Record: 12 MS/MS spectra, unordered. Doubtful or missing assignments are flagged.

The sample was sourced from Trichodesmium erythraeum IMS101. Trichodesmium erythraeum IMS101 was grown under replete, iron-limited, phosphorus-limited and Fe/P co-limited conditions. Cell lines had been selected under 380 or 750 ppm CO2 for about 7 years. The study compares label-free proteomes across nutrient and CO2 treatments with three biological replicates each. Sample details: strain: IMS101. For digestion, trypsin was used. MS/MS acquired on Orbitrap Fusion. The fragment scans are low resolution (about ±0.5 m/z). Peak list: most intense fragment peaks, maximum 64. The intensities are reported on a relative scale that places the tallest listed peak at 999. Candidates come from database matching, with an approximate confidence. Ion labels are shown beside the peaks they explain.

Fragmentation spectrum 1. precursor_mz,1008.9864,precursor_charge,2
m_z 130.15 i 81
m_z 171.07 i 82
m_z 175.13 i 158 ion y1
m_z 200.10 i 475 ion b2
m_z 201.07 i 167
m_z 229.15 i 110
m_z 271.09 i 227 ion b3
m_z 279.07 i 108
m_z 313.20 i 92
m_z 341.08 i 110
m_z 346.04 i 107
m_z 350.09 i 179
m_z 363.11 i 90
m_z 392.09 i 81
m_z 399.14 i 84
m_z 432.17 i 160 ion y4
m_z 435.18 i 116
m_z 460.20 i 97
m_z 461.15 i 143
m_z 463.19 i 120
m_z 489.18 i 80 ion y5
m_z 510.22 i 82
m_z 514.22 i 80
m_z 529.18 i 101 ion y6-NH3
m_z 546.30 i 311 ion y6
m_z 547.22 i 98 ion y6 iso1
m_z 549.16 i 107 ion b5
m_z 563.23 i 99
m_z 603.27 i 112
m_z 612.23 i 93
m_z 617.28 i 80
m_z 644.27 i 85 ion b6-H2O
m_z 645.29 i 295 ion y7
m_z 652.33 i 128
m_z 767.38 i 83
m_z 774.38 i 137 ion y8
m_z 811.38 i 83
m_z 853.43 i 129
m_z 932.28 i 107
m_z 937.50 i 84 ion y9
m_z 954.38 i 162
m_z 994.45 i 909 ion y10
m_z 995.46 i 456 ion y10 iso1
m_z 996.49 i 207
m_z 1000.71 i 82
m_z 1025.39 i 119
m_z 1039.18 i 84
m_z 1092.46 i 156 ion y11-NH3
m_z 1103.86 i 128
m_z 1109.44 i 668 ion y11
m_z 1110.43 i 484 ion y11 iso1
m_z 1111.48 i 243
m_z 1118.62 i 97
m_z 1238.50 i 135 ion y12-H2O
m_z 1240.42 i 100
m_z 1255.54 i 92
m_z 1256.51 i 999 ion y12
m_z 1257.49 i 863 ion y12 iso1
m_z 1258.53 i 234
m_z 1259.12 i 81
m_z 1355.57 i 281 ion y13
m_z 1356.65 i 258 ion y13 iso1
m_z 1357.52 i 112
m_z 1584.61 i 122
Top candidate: AQAYDLVFN(deam)GYEVGGGSLR [95%]

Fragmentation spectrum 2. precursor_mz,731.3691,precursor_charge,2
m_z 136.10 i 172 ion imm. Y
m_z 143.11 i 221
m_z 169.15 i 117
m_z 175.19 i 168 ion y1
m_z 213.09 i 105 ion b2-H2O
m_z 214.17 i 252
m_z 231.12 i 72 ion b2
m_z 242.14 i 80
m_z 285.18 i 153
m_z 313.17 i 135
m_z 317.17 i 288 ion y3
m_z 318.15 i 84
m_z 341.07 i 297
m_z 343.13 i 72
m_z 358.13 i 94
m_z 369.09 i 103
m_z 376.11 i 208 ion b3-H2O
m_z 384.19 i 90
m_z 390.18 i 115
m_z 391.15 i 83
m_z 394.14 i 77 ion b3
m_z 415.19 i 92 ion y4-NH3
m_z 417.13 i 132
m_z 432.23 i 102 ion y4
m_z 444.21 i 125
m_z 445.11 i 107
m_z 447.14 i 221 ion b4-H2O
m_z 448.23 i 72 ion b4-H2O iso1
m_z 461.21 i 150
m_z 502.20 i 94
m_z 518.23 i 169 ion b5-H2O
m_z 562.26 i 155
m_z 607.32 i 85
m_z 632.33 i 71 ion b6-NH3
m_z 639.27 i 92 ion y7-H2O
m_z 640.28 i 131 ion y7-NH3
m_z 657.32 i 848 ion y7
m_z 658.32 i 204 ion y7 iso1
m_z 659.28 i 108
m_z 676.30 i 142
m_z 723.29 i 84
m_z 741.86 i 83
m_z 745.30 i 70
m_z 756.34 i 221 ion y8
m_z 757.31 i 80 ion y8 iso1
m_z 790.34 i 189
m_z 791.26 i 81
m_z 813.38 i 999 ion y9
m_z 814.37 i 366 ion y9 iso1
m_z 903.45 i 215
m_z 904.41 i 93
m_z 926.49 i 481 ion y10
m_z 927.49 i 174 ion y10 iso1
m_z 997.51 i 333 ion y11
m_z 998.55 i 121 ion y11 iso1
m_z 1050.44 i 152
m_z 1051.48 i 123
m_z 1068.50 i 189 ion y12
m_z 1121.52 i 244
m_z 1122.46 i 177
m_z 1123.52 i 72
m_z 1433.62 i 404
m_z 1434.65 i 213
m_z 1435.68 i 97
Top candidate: ETYAALGVPAGN(deam)AAR [95%]

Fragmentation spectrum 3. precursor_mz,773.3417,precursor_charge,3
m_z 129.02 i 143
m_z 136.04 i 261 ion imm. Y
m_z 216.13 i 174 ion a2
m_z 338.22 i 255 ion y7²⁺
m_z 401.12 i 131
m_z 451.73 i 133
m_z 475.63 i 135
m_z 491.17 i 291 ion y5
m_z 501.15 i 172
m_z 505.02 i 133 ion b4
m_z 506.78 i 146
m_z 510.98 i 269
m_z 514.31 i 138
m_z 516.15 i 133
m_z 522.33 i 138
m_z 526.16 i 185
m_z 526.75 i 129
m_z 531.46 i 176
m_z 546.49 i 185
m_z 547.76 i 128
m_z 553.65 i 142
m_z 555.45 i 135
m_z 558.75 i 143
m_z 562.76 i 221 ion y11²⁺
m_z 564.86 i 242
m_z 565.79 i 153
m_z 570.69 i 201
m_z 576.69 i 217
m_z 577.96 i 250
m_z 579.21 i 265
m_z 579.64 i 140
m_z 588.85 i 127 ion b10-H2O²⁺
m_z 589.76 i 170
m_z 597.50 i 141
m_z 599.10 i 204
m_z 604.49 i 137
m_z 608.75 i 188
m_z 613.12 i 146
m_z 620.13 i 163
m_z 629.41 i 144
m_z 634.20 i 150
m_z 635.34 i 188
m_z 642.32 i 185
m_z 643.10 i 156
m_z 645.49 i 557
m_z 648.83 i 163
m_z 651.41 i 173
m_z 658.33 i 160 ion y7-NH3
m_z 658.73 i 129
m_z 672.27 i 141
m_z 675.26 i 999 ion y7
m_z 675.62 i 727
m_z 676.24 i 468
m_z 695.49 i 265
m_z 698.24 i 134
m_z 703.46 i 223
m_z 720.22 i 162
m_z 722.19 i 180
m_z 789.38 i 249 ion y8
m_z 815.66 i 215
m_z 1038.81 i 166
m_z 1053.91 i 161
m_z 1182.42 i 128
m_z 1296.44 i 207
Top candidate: NEM(ox)NINYKNGN(deam)GYNPSGTTGR [30%] or NEM(ox)NINYKN(deam)GNGYNPSGTTGR [10%] or something else [60%]

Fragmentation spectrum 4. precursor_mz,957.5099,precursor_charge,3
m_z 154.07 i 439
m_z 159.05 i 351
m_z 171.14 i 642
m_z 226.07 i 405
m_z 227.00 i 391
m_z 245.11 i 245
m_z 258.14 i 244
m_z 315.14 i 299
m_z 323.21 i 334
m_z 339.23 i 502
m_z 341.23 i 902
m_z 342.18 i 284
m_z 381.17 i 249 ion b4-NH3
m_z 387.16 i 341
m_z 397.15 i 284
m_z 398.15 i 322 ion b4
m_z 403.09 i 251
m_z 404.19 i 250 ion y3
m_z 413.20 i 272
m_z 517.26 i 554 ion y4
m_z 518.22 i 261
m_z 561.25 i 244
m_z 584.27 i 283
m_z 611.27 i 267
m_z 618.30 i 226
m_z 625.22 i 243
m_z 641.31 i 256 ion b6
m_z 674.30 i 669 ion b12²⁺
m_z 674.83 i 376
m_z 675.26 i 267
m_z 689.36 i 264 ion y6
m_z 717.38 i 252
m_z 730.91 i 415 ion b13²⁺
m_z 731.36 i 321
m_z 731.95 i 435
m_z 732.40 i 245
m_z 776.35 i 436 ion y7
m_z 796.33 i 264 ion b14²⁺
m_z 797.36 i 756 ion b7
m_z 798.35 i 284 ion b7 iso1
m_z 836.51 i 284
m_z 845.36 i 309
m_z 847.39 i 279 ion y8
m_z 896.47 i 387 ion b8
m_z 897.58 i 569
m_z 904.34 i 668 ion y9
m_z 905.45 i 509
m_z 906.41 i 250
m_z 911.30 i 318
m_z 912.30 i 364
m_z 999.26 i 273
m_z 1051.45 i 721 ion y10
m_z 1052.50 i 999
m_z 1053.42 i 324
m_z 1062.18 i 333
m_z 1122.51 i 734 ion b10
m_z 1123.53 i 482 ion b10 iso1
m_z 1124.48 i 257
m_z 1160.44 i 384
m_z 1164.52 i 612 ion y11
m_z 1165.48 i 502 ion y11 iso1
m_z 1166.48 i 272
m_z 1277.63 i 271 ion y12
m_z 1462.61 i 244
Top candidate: VGLQQDRVPEPQIMIIFGASGDLTQR with an M+2 precursor [99%]

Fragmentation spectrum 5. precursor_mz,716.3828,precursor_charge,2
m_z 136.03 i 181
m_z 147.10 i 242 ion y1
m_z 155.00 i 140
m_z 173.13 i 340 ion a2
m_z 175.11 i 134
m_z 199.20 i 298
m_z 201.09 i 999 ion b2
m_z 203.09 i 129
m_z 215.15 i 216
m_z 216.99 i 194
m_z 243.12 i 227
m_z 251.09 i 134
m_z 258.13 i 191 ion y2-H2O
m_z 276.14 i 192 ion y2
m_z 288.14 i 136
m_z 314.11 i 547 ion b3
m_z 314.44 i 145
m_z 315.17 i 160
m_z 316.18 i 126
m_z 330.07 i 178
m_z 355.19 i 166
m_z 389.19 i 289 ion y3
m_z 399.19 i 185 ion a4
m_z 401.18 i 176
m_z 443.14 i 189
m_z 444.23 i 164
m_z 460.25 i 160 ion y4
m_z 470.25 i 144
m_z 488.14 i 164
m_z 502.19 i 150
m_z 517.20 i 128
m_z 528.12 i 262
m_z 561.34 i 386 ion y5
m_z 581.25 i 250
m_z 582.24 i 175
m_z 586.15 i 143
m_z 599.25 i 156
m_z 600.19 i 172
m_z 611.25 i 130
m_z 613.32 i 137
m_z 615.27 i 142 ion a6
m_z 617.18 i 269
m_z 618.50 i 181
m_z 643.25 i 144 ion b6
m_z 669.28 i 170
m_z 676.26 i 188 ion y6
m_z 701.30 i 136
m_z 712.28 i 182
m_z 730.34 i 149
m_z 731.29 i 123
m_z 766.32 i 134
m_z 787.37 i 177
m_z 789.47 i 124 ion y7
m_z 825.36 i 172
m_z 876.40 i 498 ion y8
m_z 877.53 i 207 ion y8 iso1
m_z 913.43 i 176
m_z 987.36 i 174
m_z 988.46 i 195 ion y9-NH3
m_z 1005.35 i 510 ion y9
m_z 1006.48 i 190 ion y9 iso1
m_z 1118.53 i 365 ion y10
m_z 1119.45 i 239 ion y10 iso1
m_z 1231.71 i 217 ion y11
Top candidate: AEILESLN(deam)TAIEK [99%]

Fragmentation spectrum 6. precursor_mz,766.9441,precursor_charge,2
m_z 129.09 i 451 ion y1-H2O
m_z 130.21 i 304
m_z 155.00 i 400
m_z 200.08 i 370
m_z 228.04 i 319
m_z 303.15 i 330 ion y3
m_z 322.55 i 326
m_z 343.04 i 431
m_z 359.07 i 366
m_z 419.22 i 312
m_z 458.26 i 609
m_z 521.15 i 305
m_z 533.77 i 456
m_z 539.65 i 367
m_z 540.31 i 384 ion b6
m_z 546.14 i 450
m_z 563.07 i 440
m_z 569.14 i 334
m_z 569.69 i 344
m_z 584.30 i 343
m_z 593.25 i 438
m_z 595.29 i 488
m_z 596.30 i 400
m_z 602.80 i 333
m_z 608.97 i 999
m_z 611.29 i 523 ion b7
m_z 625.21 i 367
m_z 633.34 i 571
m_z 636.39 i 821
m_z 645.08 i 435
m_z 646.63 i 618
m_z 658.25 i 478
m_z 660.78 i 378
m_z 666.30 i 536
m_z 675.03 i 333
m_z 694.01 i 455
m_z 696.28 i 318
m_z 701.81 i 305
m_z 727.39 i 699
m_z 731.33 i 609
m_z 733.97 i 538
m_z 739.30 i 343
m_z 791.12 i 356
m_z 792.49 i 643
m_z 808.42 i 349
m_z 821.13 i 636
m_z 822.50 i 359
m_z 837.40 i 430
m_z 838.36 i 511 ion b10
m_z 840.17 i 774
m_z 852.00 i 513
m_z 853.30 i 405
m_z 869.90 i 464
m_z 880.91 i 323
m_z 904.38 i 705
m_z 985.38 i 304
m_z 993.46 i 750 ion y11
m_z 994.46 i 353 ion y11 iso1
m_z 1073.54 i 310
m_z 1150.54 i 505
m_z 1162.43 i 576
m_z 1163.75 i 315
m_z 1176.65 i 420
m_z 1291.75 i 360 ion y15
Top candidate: KIAAGVAGVAATGYGVK [45%] or something else [55%]

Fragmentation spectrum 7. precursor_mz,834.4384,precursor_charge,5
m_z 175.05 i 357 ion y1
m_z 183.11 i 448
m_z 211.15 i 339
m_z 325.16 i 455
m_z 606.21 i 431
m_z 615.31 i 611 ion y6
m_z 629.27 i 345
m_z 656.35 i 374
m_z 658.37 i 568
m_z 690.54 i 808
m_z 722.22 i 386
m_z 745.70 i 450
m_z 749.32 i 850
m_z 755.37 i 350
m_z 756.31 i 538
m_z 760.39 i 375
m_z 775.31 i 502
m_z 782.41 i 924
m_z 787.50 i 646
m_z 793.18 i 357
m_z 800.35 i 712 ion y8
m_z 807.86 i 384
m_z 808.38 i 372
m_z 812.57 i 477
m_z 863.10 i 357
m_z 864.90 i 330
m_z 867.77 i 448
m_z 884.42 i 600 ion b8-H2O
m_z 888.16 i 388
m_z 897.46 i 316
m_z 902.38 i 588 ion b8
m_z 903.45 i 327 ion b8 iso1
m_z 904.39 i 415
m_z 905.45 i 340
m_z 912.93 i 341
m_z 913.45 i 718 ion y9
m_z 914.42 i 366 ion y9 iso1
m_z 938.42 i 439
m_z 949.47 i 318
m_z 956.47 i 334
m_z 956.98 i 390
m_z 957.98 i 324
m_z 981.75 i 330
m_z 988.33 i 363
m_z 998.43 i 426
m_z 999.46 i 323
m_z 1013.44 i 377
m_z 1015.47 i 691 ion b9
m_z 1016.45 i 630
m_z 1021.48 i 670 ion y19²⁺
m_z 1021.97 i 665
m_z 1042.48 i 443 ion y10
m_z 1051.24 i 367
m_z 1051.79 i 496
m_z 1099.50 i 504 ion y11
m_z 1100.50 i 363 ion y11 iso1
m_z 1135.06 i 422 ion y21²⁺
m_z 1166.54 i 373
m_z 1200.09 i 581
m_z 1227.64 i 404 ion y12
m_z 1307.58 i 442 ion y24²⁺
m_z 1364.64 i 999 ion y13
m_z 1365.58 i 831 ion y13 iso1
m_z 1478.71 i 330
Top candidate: FKELSSPLLPLGGVDSEENIESPIHLHQGEIGQNGGIVR with an M+2 precursor [85%] or something else [15%]

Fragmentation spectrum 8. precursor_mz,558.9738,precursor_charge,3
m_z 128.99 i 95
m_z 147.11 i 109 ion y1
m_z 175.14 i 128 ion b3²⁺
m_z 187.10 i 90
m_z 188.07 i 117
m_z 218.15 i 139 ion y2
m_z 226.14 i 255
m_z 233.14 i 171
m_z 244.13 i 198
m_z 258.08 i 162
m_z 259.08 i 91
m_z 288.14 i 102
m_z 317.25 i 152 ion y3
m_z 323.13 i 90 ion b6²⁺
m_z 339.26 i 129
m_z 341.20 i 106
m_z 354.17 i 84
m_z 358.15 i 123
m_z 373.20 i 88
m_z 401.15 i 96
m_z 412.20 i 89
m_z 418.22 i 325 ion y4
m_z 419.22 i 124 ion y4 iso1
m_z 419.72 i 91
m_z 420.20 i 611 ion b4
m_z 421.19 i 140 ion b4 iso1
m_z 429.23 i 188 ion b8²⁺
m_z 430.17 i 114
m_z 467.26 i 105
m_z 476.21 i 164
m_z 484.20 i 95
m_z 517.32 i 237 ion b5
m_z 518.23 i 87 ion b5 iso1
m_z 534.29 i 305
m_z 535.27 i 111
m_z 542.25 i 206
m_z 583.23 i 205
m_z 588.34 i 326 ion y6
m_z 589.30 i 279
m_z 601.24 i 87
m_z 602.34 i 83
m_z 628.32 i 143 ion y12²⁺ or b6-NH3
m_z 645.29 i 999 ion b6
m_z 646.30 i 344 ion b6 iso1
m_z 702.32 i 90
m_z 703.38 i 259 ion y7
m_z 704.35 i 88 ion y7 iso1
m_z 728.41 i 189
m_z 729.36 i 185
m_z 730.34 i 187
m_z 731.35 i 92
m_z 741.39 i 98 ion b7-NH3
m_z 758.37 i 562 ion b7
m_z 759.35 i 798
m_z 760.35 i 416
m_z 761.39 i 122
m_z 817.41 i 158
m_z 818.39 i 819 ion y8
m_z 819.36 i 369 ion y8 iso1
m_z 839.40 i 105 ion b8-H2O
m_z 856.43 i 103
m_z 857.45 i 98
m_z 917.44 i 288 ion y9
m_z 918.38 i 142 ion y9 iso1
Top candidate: KYGAPQIVN(deam)DGITVAK [95%]

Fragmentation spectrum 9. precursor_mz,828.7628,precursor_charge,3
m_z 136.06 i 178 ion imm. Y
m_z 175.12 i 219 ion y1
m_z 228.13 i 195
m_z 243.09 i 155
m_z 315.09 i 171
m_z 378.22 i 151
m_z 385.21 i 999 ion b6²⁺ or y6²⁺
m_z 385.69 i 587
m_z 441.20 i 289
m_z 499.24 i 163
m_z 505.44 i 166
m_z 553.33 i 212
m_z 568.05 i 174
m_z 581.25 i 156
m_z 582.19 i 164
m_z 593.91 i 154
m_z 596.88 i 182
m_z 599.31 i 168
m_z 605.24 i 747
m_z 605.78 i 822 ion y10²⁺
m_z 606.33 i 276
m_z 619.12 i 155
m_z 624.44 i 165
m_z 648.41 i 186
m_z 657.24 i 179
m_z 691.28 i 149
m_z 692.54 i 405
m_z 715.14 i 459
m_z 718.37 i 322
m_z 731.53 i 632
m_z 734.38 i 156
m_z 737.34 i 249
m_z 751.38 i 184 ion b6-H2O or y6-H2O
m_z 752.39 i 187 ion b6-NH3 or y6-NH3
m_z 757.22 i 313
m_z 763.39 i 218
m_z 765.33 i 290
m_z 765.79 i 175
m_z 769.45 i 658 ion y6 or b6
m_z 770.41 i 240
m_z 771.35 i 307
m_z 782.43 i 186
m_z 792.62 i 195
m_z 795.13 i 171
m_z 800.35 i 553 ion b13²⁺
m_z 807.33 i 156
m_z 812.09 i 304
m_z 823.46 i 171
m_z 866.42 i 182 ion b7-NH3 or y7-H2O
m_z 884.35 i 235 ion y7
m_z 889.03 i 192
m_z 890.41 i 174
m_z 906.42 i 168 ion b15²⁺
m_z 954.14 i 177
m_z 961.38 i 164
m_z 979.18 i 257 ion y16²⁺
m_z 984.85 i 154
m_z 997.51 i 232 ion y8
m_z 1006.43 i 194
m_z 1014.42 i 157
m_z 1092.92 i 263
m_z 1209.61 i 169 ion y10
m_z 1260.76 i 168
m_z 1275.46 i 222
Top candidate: ILYHNQNIYDPDIDPVEIRR with an M+1 precursor [90%]

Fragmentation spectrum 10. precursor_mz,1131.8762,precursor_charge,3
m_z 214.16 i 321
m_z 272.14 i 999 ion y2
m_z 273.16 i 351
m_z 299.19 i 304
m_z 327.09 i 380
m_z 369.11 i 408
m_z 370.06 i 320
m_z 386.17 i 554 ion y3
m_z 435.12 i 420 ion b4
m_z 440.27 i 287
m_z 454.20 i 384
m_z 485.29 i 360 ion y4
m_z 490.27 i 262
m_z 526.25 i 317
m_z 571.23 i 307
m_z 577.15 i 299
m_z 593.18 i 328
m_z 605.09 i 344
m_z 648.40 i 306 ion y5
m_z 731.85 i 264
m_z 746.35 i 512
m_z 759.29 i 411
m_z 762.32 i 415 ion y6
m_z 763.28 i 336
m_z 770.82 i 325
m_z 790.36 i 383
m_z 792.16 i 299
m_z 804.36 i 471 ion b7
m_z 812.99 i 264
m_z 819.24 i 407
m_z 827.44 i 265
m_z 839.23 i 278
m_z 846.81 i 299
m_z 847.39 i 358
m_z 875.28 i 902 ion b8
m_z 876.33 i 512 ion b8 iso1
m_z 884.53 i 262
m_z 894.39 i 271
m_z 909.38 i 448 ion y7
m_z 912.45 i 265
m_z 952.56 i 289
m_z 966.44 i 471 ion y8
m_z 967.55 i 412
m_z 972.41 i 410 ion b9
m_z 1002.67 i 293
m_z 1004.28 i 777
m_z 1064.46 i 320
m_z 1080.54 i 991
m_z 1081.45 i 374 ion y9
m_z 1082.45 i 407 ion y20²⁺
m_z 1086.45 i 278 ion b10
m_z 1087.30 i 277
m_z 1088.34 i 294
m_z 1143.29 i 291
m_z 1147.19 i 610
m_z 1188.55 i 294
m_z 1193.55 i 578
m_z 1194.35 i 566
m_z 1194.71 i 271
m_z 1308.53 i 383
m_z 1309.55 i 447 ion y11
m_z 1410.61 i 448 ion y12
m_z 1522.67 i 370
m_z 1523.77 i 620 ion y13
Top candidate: AAEYMTHAPNGSINSVGGIITDIN(deam)GFNYVNPR [85%] or AAEYMTHAPNGSINSVGGIITDINGFN(deam)YVNPR [5%]

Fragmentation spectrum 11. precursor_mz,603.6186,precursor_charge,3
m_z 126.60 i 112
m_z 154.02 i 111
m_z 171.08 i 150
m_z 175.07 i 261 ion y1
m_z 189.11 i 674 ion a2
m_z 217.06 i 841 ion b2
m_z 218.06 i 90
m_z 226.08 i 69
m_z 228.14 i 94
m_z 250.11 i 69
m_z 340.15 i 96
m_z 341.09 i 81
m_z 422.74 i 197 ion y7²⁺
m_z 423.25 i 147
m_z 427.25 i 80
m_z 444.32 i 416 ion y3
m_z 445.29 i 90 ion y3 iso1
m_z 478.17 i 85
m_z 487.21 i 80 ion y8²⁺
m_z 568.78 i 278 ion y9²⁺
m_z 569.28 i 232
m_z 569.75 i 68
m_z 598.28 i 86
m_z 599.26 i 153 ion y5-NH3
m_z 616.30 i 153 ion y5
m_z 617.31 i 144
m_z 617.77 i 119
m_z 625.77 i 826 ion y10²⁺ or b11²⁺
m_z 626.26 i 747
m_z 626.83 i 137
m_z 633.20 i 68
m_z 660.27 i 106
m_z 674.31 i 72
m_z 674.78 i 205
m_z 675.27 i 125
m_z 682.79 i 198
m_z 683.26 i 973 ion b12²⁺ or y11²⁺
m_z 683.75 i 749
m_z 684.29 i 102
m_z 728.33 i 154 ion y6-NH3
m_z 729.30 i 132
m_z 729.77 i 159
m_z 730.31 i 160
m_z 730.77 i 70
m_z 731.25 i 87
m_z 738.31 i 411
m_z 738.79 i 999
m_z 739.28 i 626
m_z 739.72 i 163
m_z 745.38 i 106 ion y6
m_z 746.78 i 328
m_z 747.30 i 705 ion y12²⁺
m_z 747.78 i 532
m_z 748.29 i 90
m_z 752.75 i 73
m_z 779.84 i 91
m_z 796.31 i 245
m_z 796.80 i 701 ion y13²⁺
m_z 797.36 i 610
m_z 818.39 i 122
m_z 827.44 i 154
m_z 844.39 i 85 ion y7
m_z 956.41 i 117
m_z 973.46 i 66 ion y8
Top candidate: SEVQN(deam)NYEVEGDLRR [50%] or SEVQNN(deam)YEVEGDLRR [35%] or SEVQ(deam)NNYEVEGDLRR [10%]

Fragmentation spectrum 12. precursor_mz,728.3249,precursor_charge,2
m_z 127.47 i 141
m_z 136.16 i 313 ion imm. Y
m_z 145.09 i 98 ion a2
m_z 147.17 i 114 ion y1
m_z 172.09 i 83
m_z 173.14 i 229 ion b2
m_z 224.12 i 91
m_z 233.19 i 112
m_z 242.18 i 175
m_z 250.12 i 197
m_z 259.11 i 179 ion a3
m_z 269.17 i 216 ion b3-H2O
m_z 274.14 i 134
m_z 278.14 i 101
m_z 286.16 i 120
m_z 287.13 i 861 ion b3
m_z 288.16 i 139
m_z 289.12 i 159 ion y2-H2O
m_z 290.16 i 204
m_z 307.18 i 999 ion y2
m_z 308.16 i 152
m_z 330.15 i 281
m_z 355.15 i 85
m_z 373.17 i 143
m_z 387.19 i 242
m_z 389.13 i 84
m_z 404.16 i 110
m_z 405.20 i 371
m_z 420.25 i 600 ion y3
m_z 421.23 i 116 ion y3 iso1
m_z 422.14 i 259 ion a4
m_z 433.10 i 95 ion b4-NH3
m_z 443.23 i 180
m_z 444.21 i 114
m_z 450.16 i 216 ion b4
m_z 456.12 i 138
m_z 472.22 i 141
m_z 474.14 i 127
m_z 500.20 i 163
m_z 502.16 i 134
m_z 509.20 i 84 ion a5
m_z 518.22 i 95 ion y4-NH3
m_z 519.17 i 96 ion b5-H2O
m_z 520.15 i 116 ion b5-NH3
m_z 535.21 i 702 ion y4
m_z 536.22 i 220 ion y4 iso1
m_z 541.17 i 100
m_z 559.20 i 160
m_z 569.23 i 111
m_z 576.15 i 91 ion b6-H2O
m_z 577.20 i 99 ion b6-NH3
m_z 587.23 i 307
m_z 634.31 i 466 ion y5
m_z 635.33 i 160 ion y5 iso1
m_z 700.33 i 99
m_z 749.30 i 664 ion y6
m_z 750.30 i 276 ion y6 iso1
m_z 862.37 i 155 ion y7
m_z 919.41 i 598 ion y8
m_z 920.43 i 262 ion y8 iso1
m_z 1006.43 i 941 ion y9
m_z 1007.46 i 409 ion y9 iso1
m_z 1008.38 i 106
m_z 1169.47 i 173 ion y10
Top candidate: N(deam)GNYSGIDVDIC(cam)K [80%] or NGN(deam)YSGIDVDIC(cam)K [15%]